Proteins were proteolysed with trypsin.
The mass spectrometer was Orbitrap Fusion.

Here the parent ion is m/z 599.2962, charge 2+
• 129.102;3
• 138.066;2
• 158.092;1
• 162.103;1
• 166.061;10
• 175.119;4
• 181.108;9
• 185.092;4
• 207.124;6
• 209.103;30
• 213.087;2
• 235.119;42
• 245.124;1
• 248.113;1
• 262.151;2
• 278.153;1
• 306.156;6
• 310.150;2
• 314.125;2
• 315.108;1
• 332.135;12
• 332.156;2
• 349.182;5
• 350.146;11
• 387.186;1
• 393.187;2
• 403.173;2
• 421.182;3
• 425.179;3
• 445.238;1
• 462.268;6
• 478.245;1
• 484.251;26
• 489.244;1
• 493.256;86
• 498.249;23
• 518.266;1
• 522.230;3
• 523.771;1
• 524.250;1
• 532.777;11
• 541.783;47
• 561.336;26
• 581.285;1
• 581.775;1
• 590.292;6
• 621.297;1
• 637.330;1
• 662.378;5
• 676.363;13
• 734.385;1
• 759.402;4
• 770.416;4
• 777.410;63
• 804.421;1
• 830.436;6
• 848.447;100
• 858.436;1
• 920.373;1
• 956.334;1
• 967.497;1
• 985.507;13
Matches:
1. DPHATDVISSR (prob. 0.99)
Mods: none
Molecular formula: C49H80N16O19
Bonds covered: 10 of 10
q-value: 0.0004
Fragment assignments: y1-NH3 at 158.09; y1 at 175.12; int HA-CO at 181.11; a2 at 185.09; int PH-CO at 207.12; int HA at 209.10; b2 at 213.09; int PH at 235.12; y2-NH3 at 245.12; y2 at 262.15; int PHA at 306.16; int HAT at 310.15; b3-H2O at 332.14; y3-NH3 at 332.16; y3 at 349.18; b3 at 350.15; int ATDV at 387.19; a4 at 393.19; b4-H2O at 403.17; b4 at 421.18; int HATD at 425.18; y4-NH3 at 445.24; y4 at 462.27; y9-H2O 2+ at 484.25; y9 2+ at 493.26; b5 at 522.23; y10-H2O 2+ at 532.78; y10 2+ at 541.78; y5 at 561.34; precursor-H2O 2+ at 590.29; int PHATDV at 621.30; y6 at 676.36; y7-H2O at 759.40; y7 at 777.41; y8-H2O at 830.44; y8 at 848.45; y9-H2O at 967.50; y9 at 985.51